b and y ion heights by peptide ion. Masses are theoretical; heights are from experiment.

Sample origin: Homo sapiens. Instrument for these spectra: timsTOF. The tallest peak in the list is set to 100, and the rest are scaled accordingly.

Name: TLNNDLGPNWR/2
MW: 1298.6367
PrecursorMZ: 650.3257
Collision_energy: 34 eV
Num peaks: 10
361.198 51 y2
558.252 38 b5
572.294 87 y4
629.315 99 y5
671.336 36 b6
728.357 36 b7
742.399 100 y6
857.426 66 y7
971.469 27 y8
1085.512 77 y9

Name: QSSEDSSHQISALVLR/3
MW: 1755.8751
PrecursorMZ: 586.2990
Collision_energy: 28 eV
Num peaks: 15
387.271 22 y3
493.694 39 b9++
500.355 17 y4
518.817 22 y9++
571.393 13 y5
605.849 17 y11++
658.425 100 y6
663.362 17 y12++
727.884 22 y13++
771.400 26 y14++
771.509 25 y7
814.916 26 y15++
858.322 11 b8
899.567 28 y8
1036.626 8 y9

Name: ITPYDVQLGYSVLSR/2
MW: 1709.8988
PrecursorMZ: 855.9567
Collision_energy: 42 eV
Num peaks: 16
375.235 19 y3
474.303 9 y4
475.255 28 b4
561.336 36 y5
590.282 20 b5
689.350 63 b6
724.399 33 y6
781.420 100 y7
817.409 20 b7
894.504 44 y8
930.493 36 b8
1022.563 51 y9
1121.631 52 y10
1236.658 26 y11
1399.722 23 y12
1496.774 13 y13

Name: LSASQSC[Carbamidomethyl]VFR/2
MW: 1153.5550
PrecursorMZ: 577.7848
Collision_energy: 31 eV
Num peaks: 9
272.160 69 b3
359.193 77 b4
574.283 100 b6
668.318 21 y5
796.377 81 y6
833.382 75 b8
883.409 29 y7
954.446 65 y8
1041.478 99 y9

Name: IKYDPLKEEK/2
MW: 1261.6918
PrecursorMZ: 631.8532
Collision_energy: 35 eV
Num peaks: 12
242.186 46 b2
405.250 100 b3
520.277 52 b4
533.293 67 y4
617.329 59 b5
646.377 50 y5
743.430 49 y6
858.457 83 y7
858.508 61 b7
987.551 58 b8
1021.520 56 y8
1149.615 28 y9

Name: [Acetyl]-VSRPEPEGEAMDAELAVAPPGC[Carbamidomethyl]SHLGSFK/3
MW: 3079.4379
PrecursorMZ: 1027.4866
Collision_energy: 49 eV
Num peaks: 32
385.219 33 b3
438.235 72 y4
468.224 42 y8++
547.759 68 b10++
551.319 55 y5
593.787 76 y11++
611.315 44 b5
613.280 100 b11++
629.306 66 y12++
670.793 68 b12++
706.312 8 b13++
770.833 60 b14++
827.375 89 b15++
837.410 41 b7
862.893 53 b16++
912.428 78 b17++
928.454 73 y18++
992.462 18 y9
996.473 16 b19++
1023.474 39 b9
1029.493 15 y20++
1073.510 32 b21++
1089.515 31 y10
1094.511 45 b10
1186.567 66 y11
1225.552 40 b11
1257.604 28 y12
1340.579 17 b12
1356.673 31 y13
1411.616 19 b13
1427.710 36 y14
1540.658 15 b14

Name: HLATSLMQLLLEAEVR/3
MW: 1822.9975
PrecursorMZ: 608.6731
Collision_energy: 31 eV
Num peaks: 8
377.699 89 b7++
603.310 55 y5
623.351 100 b6
716.394 39 y6
754.392 58 b7
829.478 38 y7
882.450 76 b8
942.562 45 y8

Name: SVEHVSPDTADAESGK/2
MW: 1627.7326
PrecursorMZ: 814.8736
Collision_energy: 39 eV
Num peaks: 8
453.209 52 b4
552.278 49 b5
639.310 67 b6
778.358 24 y8
851.389 32 b8
893.385 7 y9
990.437 21 y10
1077.469 100 y11

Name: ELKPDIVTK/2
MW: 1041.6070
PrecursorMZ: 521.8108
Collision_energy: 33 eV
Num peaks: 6
347.229 38 y3
460.313 100 y4
575.340 26 y5
672.393 56 y6
696.393 26 b6
800.488 36 y7

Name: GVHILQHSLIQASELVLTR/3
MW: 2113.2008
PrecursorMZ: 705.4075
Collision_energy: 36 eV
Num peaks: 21
389.251 61 y3
407.240 64 b4
436.741 88 b8++
488.319 37 y4
493.283 74 b9++
520.324 40 b5
549.825 100 b10++
601.403 36 y5
613.854 47 b11++
648.383 86 b6
649.372 48 b12++
757.410 35 b14++
813.952 57 b15++
817.478 85 y7
854.491 45 y15++
888.515 40 y8
911.033 41 y16++
985.558 7 b9
1016.573 37 y9
1098.642 8 b10
1129.658 34 y10